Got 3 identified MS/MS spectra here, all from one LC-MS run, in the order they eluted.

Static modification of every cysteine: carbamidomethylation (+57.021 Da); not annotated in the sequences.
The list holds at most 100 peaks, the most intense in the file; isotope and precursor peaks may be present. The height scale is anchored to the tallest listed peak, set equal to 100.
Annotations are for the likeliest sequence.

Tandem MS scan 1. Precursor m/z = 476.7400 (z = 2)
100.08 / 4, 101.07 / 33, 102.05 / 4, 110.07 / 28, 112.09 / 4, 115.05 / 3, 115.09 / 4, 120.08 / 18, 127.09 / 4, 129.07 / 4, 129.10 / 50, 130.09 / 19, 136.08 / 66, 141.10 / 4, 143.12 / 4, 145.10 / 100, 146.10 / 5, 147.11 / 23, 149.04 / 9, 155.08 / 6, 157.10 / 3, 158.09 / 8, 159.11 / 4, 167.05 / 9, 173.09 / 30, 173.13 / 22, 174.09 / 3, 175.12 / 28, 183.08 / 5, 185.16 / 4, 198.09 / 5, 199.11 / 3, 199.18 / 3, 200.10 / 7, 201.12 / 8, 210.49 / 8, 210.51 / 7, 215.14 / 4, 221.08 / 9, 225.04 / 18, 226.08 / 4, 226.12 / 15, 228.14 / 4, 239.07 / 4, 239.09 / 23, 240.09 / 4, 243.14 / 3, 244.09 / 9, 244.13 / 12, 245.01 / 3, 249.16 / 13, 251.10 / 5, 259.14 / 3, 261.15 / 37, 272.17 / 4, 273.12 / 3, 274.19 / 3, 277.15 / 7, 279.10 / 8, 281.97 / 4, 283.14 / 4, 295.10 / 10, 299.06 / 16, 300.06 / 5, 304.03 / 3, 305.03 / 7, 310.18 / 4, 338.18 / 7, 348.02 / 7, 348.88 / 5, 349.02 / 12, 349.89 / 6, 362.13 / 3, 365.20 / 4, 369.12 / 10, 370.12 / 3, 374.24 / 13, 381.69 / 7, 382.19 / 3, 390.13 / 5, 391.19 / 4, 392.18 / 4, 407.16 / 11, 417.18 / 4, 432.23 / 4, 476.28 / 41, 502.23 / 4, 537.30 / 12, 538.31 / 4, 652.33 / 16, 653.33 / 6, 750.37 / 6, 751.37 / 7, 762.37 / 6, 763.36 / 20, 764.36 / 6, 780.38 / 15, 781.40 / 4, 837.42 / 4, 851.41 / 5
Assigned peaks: 101.07 imm(Q), 129.10 y(1)-18, 130.09 y(1)-17, 136.08 imm(Y), 145.10 a(2), 146.10 a(2) 13C, 147.11 y(1), 155.08 b(2)-18, 173.09 b(2), 174.09 b(2) 13C, 243.14 y(2)-18, 244.13 y(2)-17, 261.15 y(2), 283.14 b(3)-18, 374.24 y(3), 381.69 y(6)-18^2, 382.19 y(6)-18^2 13C, 391.19 internal-YLN, 392.18 internal-DYL, 407.16 internal-QDY, 537.30 y(4), 538.31 y(4) 13C, 652.33 y(5), 653.33 y(5) 13C, 762.37 y(6)-18, 763.36 y(6)-17, 780.38 y(6)
Peptide call: TAQDYLNK
Est. probability: 0.99
Chemical formula: C41H65N11O15 | Share of listed intensity explained: 48% | Residues the ladder does not order: T1-A2

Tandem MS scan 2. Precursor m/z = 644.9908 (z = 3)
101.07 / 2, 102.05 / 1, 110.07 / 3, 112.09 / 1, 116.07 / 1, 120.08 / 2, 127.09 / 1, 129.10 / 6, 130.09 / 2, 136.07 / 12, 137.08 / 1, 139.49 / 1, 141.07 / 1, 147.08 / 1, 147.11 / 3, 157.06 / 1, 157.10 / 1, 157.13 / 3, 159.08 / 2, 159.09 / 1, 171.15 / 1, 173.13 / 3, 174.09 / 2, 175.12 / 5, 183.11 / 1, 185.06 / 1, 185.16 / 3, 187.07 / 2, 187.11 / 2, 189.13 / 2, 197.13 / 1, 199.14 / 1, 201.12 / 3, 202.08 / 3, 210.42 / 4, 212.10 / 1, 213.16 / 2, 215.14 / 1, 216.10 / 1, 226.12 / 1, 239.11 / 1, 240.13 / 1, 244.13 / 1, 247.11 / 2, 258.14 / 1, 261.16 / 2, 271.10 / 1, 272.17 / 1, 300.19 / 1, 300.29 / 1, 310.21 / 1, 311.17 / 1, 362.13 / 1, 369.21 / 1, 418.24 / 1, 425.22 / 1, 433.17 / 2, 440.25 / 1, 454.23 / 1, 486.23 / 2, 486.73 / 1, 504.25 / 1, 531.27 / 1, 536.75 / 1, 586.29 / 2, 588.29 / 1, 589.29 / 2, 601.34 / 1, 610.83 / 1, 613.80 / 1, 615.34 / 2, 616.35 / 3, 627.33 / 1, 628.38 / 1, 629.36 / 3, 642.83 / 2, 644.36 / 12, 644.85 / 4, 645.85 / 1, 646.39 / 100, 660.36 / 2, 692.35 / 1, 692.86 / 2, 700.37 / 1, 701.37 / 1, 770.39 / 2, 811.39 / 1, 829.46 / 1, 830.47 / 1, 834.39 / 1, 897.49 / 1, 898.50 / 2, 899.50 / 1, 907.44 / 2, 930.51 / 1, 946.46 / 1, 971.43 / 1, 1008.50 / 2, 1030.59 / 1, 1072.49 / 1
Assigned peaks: 101.07 imm(Q), 110.07 imm(H), 112.09 imm(R-17), 136.07 imm(Y), 137.08 imm(Y) 13C, 159.08 a(2), 175.12 y(1), 187.07 b(2), 300.19 internal-TVV, 433.17 b(4)-18, 454.23 y(8)-64^2, 486.23 y(8)^2, 486.73 y(8)^2 13C, 536.75 y(9)^2, 586.29 y(10)^2, 610.83 y(11)-64^2, 642.83 y(11)^2, 660.36 y(12)-64^2, 692.35 y(12)^2, 834.39 y(7), 907.44 y(8)-64, 971.43 y(8), 1008.50 y(9)-64, 1072.49 y(9)
Peptide call: ADYTVVIVTHNM[+15.9949]QQAAR
Est. probability: 0.99
Chemical formula: C82H133N25O27S | Share of listed intensity explained: 18% | Residues the ladder does not order: A1-D2, Y3-V5, N11-A16

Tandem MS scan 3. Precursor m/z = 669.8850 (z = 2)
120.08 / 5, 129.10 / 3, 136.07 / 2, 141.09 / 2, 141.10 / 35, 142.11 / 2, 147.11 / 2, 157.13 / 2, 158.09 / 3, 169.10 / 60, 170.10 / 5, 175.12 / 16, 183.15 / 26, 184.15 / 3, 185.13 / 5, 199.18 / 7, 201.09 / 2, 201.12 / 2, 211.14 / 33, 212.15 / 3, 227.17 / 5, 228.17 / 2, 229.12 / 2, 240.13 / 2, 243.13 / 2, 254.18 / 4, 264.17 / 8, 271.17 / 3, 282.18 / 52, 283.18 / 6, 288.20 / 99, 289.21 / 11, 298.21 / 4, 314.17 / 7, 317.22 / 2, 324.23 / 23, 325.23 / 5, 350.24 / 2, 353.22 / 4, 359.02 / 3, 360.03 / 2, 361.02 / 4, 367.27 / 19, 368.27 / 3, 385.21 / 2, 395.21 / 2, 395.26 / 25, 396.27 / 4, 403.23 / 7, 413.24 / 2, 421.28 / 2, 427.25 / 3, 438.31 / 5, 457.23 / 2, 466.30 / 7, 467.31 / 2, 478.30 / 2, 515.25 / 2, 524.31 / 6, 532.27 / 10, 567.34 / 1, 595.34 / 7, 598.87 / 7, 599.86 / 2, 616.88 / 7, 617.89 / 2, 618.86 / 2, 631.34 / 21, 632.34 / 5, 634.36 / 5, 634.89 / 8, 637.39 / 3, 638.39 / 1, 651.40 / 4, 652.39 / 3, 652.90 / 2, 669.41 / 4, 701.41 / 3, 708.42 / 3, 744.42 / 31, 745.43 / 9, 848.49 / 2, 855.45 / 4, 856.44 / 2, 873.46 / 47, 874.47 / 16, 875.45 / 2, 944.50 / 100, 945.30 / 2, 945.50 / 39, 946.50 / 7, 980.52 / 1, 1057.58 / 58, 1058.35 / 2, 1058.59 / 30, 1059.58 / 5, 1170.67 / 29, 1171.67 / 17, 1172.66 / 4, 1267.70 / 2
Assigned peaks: 141.10 a(2), 142.11 a(2) 13C, 157.13 internal-LA-28, 158.09 y(1)-17, 169.10 b(2), 170.10 b(2) 13C, 175.12 y(1), 183.15 internal-PL-28, 184.15 internal-PL-28 13C, 185.13 internal-LA, 199.18 internal-LL-28, 201.09 internal-AE, 201.12 internal-VE-28, 211.14 internal-PL, 212.15 internal-PL 13C, 227.17 internal-LL, 229.12 internal-VE, 243.13 internal-EL, 254.18 a(3), 264.17 b(3)-18, 271.17 y(2)-17, 282.18 b(3), 283.18 b(3) 13C, 288.20 y(2), 289.21 y(2) 13C, 298.21 internal-LLA, 314.17 internal-LAE, 324.23 internal-PLL, 325.23 internal-PLL 13C, 367.27 a(4), 368.27 a(4) 13C, 395.26 b(4), 396.27 b(4) 13C, 403.23 y(3), 413.24 internal-AELV, 427.25 internal-LLAE, 438.31 a(5), 457.23 internal-LVED, 466.30 b(5), 467.31 b(5) 13C, 515.25 y(4)-17, 524.31 internal-PLLAE, 532.27 y(4), 567.34 a(6), 595.34 b(6), 631.34 y(5), 632.34 y(5) 13C, 634.36 y(11)^2, 637.39 internal-PLLAEL, 638.39 internal-PLLAEL 13C, 744.42 y(6), 745.43 y(6) 13C, 855.45 y(7)-18, 856.44 y(7)-17, 873.46 y(7), 874.47 y(7) 13C, 944.50 y(8), 945.50 y(8) 13C, 946.50 y(8) 13C2, 1057.58 y(9), 1058.59 y(9) 13C, 1059.58 y(9) 13C2, 1170.67 y(10), 1171.67 y(10) 13C
Peptide call: APLLAELVEDIR
Est. probability: 0.99
Chemical formula: C60H103N15O19 | Share of listed intensity explained: 91% | Residues the ladder does not order: none

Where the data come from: Peptides were produced with trypsin as the protease. Instrument of acquisition: Q Exactive HF-X.